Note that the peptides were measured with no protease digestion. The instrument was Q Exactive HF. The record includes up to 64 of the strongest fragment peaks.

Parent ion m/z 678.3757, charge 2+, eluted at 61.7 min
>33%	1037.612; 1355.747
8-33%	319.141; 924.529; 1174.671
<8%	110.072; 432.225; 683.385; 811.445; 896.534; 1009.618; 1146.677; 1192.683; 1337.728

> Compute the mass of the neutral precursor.
A neutral mass of 1354.737 Da follows from (m/z − 1.00728) × 2.

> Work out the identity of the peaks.
319.14 is y2 | 432.23 is y3 | 683.39 is b6 | 811.45 is b7 | 924.53 is b8 | 1037.61 is b9 | 1174.67 is b10 | 896.53 is a8 | 1009.62 is a9 | 1146.68 is a10 | 1355.75 is parent | 110.07 is imm. H

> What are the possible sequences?
RVAQLDQLLHY
Match confidence: 99%